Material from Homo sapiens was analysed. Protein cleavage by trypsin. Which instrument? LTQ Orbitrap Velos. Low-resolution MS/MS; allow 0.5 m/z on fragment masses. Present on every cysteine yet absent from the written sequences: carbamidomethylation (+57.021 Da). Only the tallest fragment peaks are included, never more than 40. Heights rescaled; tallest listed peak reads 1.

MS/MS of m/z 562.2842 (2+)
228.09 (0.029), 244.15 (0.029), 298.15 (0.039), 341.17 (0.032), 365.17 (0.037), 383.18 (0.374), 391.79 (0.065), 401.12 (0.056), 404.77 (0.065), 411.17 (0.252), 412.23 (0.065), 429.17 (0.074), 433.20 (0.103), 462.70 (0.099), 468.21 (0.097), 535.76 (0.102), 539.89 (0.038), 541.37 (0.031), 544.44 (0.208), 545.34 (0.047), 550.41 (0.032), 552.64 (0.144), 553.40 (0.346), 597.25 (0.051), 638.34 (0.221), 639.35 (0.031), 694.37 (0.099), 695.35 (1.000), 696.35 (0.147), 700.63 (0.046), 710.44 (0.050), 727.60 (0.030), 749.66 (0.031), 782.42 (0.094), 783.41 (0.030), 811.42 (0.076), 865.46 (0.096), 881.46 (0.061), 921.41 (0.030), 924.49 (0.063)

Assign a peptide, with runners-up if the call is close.
EEGIGPENLR(+10) (prob. 0.99)

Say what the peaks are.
[(401.12, "a4"), (404.77, "y7²⁺"), (411.17, "b4-H2O"), (429.17, "b4"), (433.20, "y8²⁺"), (468.21, "b5-H2O"), (541.37, "y4"), (553.40, "precursor-H2O²⁺"), (638.34, "y5"), (639.35, "y5+i"), (694.37, "b7-H2O"), (695.35, "y6"), (696.35, "y6+i"), (865.46, "y8"), (921.41, "b9-H2O")]

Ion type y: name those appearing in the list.
y4, y5, y6, y7 and y8.